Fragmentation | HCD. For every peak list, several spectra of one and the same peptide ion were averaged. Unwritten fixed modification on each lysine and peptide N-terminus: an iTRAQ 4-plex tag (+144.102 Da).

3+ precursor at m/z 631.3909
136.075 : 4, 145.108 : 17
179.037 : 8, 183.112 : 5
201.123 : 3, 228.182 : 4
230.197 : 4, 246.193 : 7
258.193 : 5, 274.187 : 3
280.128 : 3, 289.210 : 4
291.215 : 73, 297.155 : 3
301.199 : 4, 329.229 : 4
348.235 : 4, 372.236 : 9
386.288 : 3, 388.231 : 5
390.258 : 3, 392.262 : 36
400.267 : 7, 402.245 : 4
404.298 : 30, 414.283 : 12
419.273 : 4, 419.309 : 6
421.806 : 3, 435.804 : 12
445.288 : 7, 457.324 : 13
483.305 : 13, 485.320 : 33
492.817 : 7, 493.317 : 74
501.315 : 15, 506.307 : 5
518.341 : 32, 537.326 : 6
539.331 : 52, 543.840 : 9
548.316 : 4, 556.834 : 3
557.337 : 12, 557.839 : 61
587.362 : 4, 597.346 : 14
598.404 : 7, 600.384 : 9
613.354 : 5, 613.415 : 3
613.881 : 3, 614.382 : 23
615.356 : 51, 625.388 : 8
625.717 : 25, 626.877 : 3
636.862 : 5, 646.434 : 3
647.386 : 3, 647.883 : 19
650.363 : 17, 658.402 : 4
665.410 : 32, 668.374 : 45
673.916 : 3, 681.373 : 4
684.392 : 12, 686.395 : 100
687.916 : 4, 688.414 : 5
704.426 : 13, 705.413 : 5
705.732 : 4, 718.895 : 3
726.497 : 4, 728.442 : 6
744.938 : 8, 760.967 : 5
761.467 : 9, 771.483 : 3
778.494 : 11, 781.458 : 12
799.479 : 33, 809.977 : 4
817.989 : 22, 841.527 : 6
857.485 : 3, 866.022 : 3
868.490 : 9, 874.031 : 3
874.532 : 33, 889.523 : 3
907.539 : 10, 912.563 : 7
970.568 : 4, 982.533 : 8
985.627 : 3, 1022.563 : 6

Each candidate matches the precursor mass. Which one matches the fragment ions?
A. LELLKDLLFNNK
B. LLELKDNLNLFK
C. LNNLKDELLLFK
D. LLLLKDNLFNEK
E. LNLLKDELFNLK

Option: E; peptide: LNLLKDELFNLK.

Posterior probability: 99%
Assignments:
291.215 y1+
404.298 y2+
518.341 y3+
665.410 y4+
778.494 y5+
907.539 y6+
1022.563 y7+
647.883 y8++
704.426 y9++
760.967 y10++
817.989 y11++
258.193 b1+
372.236 b2+
485.320 b3+
598.404 b4+
435.804 b5++
985.627 b6+
493.317 b6++
557.839 b7++
614.382 b8++
687.916 b9++
744.938 b10++
274.187 y1-NH3+
386.288 y2-H2O+
501.315 y3-NH3+
761.467 y5-NH3+
889.523 y6-H2O+
230.197 a1+
457.324 a3+
625.388 precursor-H2O+++
625.717 precursor-NH3+++
388.231 internal-KD
613.415 internal-NLLK
145.108 whole tag
688.414 b9++ isotope